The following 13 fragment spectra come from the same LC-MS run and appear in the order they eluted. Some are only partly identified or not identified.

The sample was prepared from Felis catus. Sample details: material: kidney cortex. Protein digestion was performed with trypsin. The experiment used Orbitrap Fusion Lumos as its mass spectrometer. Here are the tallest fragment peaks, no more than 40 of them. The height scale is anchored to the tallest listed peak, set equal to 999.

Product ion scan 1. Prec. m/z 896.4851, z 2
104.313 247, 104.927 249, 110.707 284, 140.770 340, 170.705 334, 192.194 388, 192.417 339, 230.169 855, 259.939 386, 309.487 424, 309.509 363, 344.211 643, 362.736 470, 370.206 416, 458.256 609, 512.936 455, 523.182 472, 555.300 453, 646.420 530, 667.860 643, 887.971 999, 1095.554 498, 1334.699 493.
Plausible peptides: {"(tmt)-NNPPTLEGNYSK(tmt)": "good"}
Assignments:
104.313 247 = ?, 104.927 249 = ?, 110.707 284 = ?, 140.770 340 = ?, 170.705 334 = ?, 192.194 388 = ?, 192.417 339 = ?, 230.169 855 = whole tag, 259.939 386 = ?, 309.487 424 = ?, 309.509 363 = ?, 344.211 643 = b1, 362.736 470 = ?, 370.206 416 = ?, 458.256 609 = b2, 512.936 455 = ?, 523.182 472 = ?, 555.300 453 = b3, 646.420 530 = ?, 667.860 643 = y10++, 887.971 999 = precursor-NH3++, 1095.554 498 = ?, 1334.699 493 = y10.

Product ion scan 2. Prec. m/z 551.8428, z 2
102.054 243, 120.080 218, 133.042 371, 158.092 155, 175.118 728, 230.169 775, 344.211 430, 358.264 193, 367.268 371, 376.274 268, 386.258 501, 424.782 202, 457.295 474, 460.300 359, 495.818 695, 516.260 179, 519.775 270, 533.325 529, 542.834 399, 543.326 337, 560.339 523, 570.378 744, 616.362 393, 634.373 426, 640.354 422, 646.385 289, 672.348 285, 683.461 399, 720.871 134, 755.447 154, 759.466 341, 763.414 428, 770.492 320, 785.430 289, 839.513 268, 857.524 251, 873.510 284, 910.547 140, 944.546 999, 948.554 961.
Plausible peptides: {"(tmt)-NLILSSAR": "firm"}
Assignments:
102.054 243 = ?, 120.080 218 = ?, 133.042 371 = ?, 158.092 155 = y1-NH3, 175.118 728 = y1, 230.169 775 = whole tag, 344.211 430 = b1, 358.264 193 = ?, 367.268 371 = ?, 376.274 268 = ?, 386.258 501 = ?, 424.782 202 = ?, 457.295 474 = b2, 460.300 359 = ?, 495.818 695 = ?, 516.260 179 = ?, 519.775 270 = ?, 533.325 529 = ?, 542.834 399 = precursor-H2O++, 543.326 337 = precursor-NH3++, 560.339 523 = ?, 570.378 744 = b3, 616.362 393 = ?, 634.373 426 = ?, 640.354 422 = ?, 646.385 289 = y6, 672.348 285 = ?, 683.461 399 = b4, 720.871 134 = ?, 755.447 154 = ?, 759.466 341 = y7, 763.414 428 = ?, 770.492 320 = b5, 785.430 289 = ?, 839.513 268 = b6-H2O, 857.524 251 = b6, 873.510 284 = ?, 910.547 140 = b7-H2O, 944.546 999 = ?, 948.554 961 = ?.

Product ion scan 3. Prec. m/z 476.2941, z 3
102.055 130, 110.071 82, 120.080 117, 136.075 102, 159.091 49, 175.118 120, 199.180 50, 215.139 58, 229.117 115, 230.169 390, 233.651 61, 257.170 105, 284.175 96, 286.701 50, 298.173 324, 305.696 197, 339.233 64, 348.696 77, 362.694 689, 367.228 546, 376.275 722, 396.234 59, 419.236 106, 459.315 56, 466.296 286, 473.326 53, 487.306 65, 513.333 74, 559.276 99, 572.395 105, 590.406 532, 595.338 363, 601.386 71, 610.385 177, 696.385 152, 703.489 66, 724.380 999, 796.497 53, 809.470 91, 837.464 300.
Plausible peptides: {"(tmt)-HVEELLTK(tmt)": "firm"}
Assignments:
102.055 130 = E immonium, 110.071 82 = H immonium, 120.080 117 = ?, 136.075 102 = ?, 159.091 49 = ?, 175.118 120 = ?, 199.180 50 = ?, 215.139 58 = int LT, 229.117 115 = int VE, 230.169 390 = whole tag, 233.651 61 = b2++, 257.170 105 = ?, 284.175 96 = ?, 286.701 50 = y3-H2O++, 298.173 324 = b3++, 305.696 197 = ?, 339.233 64 = a1, 348.696 77 = ?, 362.694 689 = b4++, 367.228 546 = b1, 376.275 722 = y1, 396.234 59 = ?, 419.236 106 = b5++, 459.315 56 = y2-H2O, 466.296 286 = b2, 473.326 53 = ?, 487.306 65 = ?, 513.333 74 = ?, 559.276 99 = ?, 572.395 105 = y3-H2O, 590.406 532 = y3, 595.338 363 = b3, 601.386 71 = ?, 610.385 177 = ?, 696.385 152 = a4, 703.489 66 = y4, 724.380 999 = b4, 796.497 53 = ?, 809.470 91 = a5, 837.464 300 = b5.

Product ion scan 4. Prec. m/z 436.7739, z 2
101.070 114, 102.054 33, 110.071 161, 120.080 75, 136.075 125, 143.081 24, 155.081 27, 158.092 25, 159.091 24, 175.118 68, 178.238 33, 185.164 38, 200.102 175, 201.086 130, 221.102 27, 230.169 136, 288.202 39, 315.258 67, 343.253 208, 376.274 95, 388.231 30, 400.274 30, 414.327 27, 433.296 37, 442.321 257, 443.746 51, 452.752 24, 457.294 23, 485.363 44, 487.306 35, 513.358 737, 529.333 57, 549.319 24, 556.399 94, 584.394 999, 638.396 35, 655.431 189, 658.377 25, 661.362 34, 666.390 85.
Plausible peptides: {"(tmt)-VLAAAAAG": "fair"}
Assignments:
101.070 114 = ?, 102.054 33 = ?, 110.071 161 = ?, 120.080 75 = ?, 136.075 125 = ?, 143.081 24 = int AA, 155.081 27 = ?, 158.092 25 = ?, 159.091 24 = ?, 175.118 68 = ?, 178.238 33 = ?, 185.164 38 = ?, 200.102 175 = y3-H2O, 201.086 130 = ?, 221.102 27 = ?, 230.169 136 = whole tag, 288.202 39 = ?, 315.258 67 = ?, 343.253 208 = ?, 376.274 95 = ?, 388.231 30 = ?, 400.274 30 = ?, 414.327 27 = a2, 433.296 37 = ?, 442.321 257 = b2, 443.746 51 = ?, 452.752 24 = ?, 457.294 23 = ?, 485.363 44 = a3, 487.306 35 = ?, 513.358 737 = b3, 529.333 57 = ?, 549.319 24 = ?, 556.399 94 = a4, 584.394 999 = b4, 638.396 35 = ?, 655.431 189 = b5, 658.377 25 = ?, 661.362 34 = ?, 666.390 85 = ?.

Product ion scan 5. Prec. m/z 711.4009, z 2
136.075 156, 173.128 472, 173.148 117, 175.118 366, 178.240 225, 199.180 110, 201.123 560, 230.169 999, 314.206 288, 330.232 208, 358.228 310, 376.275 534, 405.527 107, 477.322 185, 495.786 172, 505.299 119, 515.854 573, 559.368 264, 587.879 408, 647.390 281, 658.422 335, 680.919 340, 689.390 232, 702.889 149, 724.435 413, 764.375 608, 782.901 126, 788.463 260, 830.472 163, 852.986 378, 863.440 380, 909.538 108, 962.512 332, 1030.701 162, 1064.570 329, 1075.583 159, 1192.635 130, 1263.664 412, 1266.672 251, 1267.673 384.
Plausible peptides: {"(tmt)-QFSGDVVLTAR": "firm"}
Assignments:
136.075 156 = ?, 173.128 472 = ?, 173.148 117 = ?, 175.118 366 = y1, 178.240 225 = ?, 199.180 110 = ?, 201.123 560 = ?, 230.169 999 = whole tag, 314.206 288 = int VLT, 330.232 208 = a1, 358.228 310 = b1, 376.275 534 = ?, 405.527 107 = ?, 477.322 185 = ?, 495.786 172 = ?, 505.299 119 = b2, 515.854 573 = ?, 559.368 264 = ?, 587.879 408 = ?, 647.390 281 = ?, 658.422 335 = y6, 680.919 340 = ?, 689.390 232 = ?, 702.889 149 = precursor-NH3++, 724.435 413 = ?, 764.375 608 = b5, 782.901 126 = ?, 788.463 260 = ?, 830.472 163 = y8, 852.986 378 = ?, 863.440 380 = b6, 909.538 108 = ?, 962.512 332 = b7, 1030.701 162 = ?, 1064.570 329 = y10, 1075.583 159 = ?, 1192.635 130 = ?, 1263.664 412 = ?, 1266.672 251 = ?, 1267.673 384 = ?.

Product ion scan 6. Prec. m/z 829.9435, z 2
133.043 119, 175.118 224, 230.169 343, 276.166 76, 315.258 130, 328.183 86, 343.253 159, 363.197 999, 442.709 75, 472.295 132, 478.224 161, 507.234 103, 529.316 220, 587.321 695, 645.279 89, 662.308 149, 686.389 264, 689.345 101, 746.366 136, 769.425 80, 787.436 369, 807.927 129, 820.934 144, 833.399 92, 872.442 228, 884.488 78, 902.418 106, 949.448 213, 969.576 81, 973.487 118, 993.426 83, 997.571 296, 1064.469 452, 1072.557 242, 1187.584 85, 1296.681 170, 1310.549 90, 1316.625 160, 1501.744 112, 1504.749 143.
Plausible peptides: {"(tmt)-IEDVTPIPSDSTR": "firm"}
Assignments:
133.043 119 = ?, 175.118 224 = y1, 230.169 343 = whole tag, 276.166 76 = y2, 315.258 130 = a1, 328.183 86 = ?, 343.253 159 = b1, 363.197 999 = y3, 442.709 75 = ?, 472.295 132 = b2, 478.224 161 = y4, 507.234 103 = ?, 529.316 220 = ?, 587.321 695 = b3, 645.279 89 = y6-NH3, 662.308 149 = y6, 686.389 264 = b4, 689.345 101 = ?, 746.366 136 = ?, 769.425 80 = b5-H2O, 787.436 369 = b5, 807.927 129 = ?, 820.934 144 = precursor-H2O++, 833.399 92 = ?, 872.442 228 = y8, 884.488 78 = b6, 902.418 106 = ?, 949.448 213 = ?, 969.576 81 = a7, 973.487 118 = y9, 993.426 83 = ?, 997.571 296 = b7, 1064.469 452 = ?, 1072.557 242 = y10, 1187.584 85 = y11, 1296.681 170 = b10, 1310.549 90 = ?, 1316.625 160 = y12, 1501.744 112 = ?, 1504.749 143 = ?.

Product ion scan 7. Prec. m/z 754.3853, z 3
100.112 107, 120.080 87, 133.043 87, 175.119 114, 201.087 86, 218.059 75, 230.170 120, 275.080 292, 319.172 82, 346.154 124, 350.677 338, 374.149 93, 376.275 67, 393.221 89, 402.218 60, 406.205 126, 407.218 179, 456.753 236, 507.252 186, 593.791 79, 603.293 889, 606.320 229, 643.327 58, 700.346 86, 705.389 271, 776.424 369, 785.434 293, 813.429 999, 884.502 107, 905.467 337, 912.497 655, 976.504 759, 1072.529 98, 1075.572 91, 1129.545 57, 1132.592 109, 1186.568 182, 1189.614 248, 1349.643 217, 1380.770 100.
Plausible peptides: {"(tmt)-GDSGGPLVC(cam)GGVAEAVVTSGSR": "firm"}
Assignments:
100.112 107 = ?, 120.080 87 = ?, 133.043 87 = C(cam) immonium, 175.119 114 = y1, 201.087 86 = int AE, 218.059 75 = int C(cam)G, 230.170 120 = whole tag, 275.080 292 = int C(cam)GG, 319.172 82 = y3, 346.154 124 = ?, 350.677 338 = ?, 374.149 93 = int VC(cam)GG, 376.275 67 = ?, 393.221 89 = ?, 402.218 60 = b2, 406.205 126 = y4, 407.218 179 = ?, 456.753 236 = ?, 507.252 186 = y5, 593.791 79 = ?, 603.293 889 = b5, 606.320 229 = y6, 643.327 58 = ?, 700.346 86 = b6, 705.389 271 = y7, 776.424 369 = y8, 785.434 293 = a7, 813.429 999 = b7, 884.502 107 = a8, 905.467 337 = y9, 912.497 655 = b8, 976.504 759 = y10, 1072.529 98 = b9, 1075.572 91 = y11, 1129.545 57 = b10, 1132.592 109 = y12, 1186.568 182 = b11, 1189.614 248 = y13, 1349.643 217 = y14, 1380.770 100 = ?.

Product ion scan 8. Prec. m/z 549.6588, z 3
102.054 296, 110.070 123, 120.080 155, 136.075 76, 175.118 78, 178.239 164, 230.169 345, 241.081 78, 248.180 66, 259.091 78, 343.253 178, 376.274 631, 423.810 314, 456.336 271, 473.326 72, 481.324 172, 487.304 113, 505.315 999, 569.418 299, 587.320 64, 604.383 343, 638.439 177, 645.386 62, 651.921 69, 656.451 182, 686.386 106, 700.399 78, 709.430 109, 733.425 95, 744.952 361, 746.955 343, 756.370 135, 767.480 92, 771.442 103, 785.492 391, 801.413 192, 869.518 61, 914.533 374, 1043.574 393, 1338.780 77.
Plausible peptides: {"(tmt)-ILLSEEEVEK(tmt)": "firm"}
Assignments:
102.054 296 = E immonium, 110.070 123 = ?, 120.080 155 = ?, 136.075 76 = ?, 175.118 78 = ?, 178.239 164 = ?, 230.169 345 = whole tag, 241.081 78 = int EE-H2O, 248.180 66 = ?, 259.091 78 = int EE, 343.253 178 = b1, 376.274 631 = y1, 423.810 314 = ?, 456.336 271 = b2, 473.326 72 = ?, 481.324 172 = ?, 487.304 113 = y2-H2O, 505.315 999 = y2, 569.418 299 = b3, 587.320 64 = ?, 604.383 343 = y3, 638.439 177 = b4-H2O, 645.386 62 = ?, 651.921 69 = ?, 656.451 182 = b4, 686.386 106 = ?, 700.399 78 = ?, 709.430 109 = ?, 733.425 95 = y4, 744.952 361 = ?, 746.955 343 = ?, 756.370 135 = ?, 767.480 92 = b5-H2O, 771.442 103 = ?, 785.492 391 = b5, 801.413 192 = ?, 869.518 61 = ?, 914.533 374 = b6, 1043.574 393 = b7, 1338.780 77 = ?.

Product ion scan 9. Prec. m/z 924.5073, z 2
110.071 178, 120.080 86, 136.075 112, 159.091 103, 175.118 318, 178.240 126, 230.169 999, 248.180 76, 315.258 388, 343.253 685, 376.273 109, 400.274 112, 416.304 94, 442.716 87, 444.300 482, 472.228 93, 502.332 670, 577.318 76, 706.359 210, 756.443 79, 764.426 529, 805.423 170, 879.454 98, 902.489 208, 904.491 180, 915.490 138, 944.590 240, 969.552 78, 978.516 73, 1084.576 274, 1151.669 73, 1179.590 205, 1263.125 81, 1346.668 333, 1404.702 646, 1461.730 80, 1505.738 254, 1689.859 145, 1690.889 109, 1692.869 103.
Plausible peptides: {"(tmt)-ITPQSNVDFDLTLR": "firm"}
Assignments:
110.071 178 = ?, 120.080 86 = F immonium, 136.075 112 = ?, 159.091 103 = ?, 175.118 318 = y1, 178.240 126 = ?, 230.169 999 = whole tag, 248.180 76 = ?, 315.258 388 = a1, 343.253 685 = b1, 376.273 109 = ?, 400.274 112 = ?, 416.304 94 = a2, 442.716 87 = ?, 444.300 482 = b2, 472.228 93 = ?, 502.332 670 = y4, 577.318 76 = ?, 706.359 210 = ?, 756.443 79 = b5, 764.426 529 = y6, 805.423 170 = ?, 879.454 98 = y7, 902.489 208 = ?, 904.491 180 = ?, 915.490 138 = precursor-H2O++, 944.590 240 = ?, 969.552 78 = b7, 978.516 73 = y8, 1084.576 274 = b8, 1151.669 73 = ?, 1179.590 205 = y10, 1263.125 81 = ?, 1346.668 333 = b10, 1404.702 646 = y12, 1461.730 80 = ?, 1505.738 254 = y13, 1689.859 145 = ?, 1690.889 109 = ?, 1692.869 103 = ?.

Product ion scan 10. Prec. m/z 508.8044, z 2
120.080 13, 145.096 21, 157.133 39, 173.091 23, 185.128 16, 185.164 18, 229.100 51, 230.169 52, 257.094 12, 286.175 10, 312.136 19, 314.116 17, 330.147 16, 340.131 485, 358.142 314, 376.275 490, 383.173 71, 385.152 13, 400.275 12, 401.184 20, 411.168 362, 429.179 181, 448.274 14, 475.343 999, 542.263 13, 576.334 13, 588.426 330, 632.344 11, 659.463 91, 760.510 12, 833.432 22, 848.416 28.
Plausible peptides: {"(ac)-M(ox)APIGLK(tmt)": "good"}
Assignments:
120.080 13 = ?, 145.096 21 = ?, 157.133 39 = ?, 173.091 23 = ?, 185.128 16 = ?, 185.164 18 = ?, 229.100 51 = ?, 230.169 52 = whole tag, 257.094 12 = ?, 286.175 10 = ?, 312.136 19 = ?, 314.116 17 = ?, 330.147 16 = a3, 340.131 485 = b3-H2O, 358.142 314 = b3, 376.275 490 = y1, 383.173 71 = ?, 385.152 13 = ?, 400.275 12 = ?, 401.184 20 = ?, 411.168 362 = ?, 429.179 181 = ?, 448.274 14 = ?, 475.343 999 = ?, 542.263 13 = ?, 576.334 13 = ?, 588.426 330 = ?, 632.344 11 = ?, 659.463 91 = y4, 760.510 12 = ?, 833.432 22 = ?, 848.416 28 = ?.

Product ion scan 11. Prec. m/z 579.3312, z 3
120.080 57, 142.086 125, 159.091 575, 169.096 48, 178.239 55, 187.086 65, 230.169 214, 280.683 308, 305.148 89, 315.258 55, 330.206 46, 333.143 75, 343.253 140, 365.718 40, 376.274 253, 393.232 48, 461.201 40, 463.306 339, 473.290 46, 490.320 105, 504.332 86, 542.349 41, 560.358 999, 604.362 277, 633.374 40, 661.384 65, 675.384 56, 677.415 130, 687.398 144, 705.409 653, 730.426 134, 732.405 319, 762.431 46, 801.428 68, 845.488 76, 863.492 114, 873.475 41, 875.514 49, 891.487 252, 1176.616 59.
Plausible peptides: {"(tmt)-IFNTWLGDPSK(tmt)": "firm"}
Assignments:
120.080 57 = F immonium, 142.086 125 = ?, 159.091 575 = W immonium, 169.096 48 = ?, 178.239 55 = ?, 187.086 65 = ?, 230.169 214 = whole tag, 280.683 308 = y3++, 305.148 89 = ?, 315.258 55 = a1, 330.206 46 = ?, 333.143 75 = ?, 343.253 140 = b1, 365.718 40 = ?, 376.274 253 = y1, 393.232 48 = ?, 461.201 40 = ?, 463.306 339 = y2, 473.290 46 = ?, 490.320 105 = b2, 504.332 86 = ?, 542.349 41 = y3-H2O, 560.358 999 = y3, 604.362 277 = b3, 633.374 40 = ?, 661.384 65 = ?, 675.384 56 = y4, 677.415 130 = a4, 687.398 144 = b4-H2O, 705.409 653 = b4, 730.426 134 = ?, 732.405 319 = y5, 762.431 46 = ?, 801.428 68 = ?, 845.488 76 = y6, 863.492 114 = a5, 873.475 41 = b5-H2O, 875.514 49 = ?, 891.487 252 = b5, 1176.616 59 = b8.

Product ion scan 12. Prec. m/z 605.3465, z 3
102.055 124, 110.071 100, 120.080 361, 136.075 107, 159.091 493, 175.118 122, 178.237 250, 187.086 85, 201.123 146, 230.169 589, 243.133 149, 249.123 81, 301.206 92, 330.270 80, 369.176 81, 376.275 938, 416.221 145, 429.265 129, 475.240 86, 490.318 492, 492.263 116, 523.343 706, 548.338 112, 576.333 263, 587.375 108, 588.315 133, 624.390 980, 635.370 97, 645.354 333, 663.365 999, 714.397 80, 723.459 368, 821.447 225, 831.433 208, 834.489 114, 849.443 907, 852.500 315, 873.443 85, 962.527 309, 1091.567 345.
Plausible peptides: {"(tmt)-AQFSWIEVTFK(tmt)": "firm"}
Assignments:
102.055 124 = E immonium, 110.071 100 = ?, 120.080 361 = F immonium, 136.075 107 = ?, 159.091 493 = W immonium, 175.118 122 = ?, 178.237 250 = ?, 187.086 85 = ?, 201.123 146 = int VT, 230.169 589 = whole tag, 243.133 149 = int IE, 249.123 81 = int TF, 301.206 92 = b1, 330.270 80 = ?, 369.176 81 = ?, 376.275 938 = y1, 416.221 145 = ?, 429.265 129 = b2, 475.240 86 = ?, 490.318 492 = ?, 492.263 116 = ?, 523.343 706 = y2, 548.338 112 = a3, 576.333 263 = b3, 587.375 108 = ?, 588.315 133 = ?, 624.390 980 = y3, 635.370 97 = a4, 645.354 333 = b4-H2O, 663.365 999 = b4, 714.397 80 = ?, 723.459 368 = y4, 821.447 225 = a5, 831.433 208 = b5-H2O, 834.489 114 = y5-H2O, 849.443 907 = b5, 852.500 315 = y5, 873.443 85 = ?, 962.527 309 = b6, 1091.567 345 = b7.

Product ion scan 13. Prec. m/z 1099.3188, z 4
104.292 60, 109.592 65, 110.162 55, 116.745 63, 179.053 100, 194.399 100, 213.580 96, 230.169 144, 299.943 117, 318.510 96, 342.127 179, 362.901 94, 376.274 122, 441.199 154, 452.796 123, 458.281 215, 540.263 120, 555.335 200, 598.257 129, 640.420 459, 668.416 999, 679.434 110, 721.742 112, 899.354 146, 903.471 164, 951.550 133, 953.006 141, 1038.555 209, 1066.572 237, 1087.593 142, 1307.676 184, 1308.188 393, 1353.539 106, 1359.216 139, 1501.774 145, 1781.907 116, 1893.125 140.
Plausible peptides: {"(tmt)-VEPIPWDQAEGDLTPDEVVAVVNQGLQEGERDFGVK(tmt)": "good"}
Assignments:
104.292 60 = ?, 109.592 65 = ?, 110.162 55 = ?, 116.745 63 = ?, 179.053 100 = ?, 194.399 100 = ?, 213.580 96 = ?, 230.169 144 = whole tag, 299.943 117 = ?, 318.510 96 = ?, 342.127 179 = int PDE, 362.901 94 = ?, 376.274 122 = y1, 441.199 154 = int PDEV, 452.796 123 = ?, 458.281 215 = b2, 540.263 120 = int PDEVV, 555.335 200 = b3, 598.257 129 = ?, 640.420 459 = a4, 668.416 999 = b4, 679.434 110 = y4, 721.742 112 = ?, 899.354 146 = ?, 903.471 164 = y14++, 951.550 133 = b6, 953.006 141 = y15++, 1038.555 209 = ?, 1066.572 237 = b7, 1087.593 142 = y18++, 1307.676 184 = y22++, 1308.188 393 = y22++ iso1, 1353.539 106 = ?, 1359.216 139 = ?, 1501.774 145 = ?, 1781.907 116 = ?, 1893.125 140 = ?.